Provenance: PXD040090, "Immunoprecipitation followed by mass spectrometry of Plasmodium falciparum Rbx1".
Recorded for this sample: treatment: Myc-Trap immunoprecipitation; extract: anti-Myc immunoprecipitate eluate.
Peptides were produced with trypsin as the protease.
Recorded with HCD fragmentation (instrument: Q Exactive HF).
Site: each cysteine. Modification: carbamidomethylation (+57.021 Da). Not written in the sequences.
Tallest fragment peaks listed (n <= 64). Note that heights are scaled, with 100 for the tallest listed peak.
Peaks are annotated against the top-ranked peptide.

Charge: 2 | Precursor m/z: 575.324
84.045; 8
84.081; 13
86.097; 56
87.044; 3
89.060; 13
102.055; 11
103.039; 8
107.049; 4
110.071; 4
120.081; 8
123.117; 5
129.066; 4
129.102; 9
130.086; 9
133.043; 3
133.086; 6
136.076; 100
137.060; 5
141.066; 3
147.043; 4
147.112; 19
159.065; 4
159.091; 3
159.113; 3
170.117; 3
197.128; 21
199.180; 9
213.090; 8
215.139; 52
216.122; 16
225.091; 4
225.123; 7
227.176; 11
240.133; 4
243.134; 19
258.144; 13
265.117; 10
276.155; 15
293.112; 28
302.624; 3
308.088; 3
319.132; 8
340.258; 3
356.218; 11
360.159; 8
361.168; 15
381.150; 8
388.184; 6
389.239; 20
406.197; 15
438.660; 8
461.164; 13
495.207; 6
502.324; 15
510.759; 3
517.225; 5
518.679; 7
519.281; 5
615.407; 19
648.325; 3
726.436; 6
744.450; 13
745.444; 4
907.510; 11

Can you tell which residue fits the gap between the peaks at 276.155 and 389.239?
gap=113.084; residue=leucine or isoleucine (L/I); residue mass=113.084

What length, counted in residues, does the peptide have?
9 residues.

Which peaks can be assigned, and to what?
- y1, 147.112
- y2, 276.155
- y3, 389.239
- y4, 502.324
- y5, 615.407
- y6, 744.450
- y7, 907.510
- b2, 243.134
- b3, 406.197
- b5, 648.325
- y1-H2O, 129.102
- y1-NH3, 130.086
- y2-H2O, 258.144
- y6-H2O, 726.436
- b2-H2O, 225.123
- b3-H2O, 388.184
- b4-H2O, 517.225
- a1, 102.055
- a2, 215.139
- int LL-CO, 199.180
- int LL, 227.176
- int YE-CO, 265.117
- int YE, 293.112
- int LLL, 340.258
- int ELL, 356.218
- int LYEL, 519.281
- immonium E-H2O, 84.045
- immonium K-NH3, 84.081
- immonium L/I, 86.097
- immonium Y, 136.076

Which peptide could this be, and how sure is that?
ELYELLLEK
Confidence: firm, 99%
Lower-ranked matches: -

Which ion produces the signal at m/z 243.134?
For m/z 243.134, the assignment is b2: the first 2 residues (EL), charge 1+.

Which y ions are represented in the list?
y1, y2, y3, y4, y5, y6 and y7.

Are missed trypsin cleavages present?
No missed sites.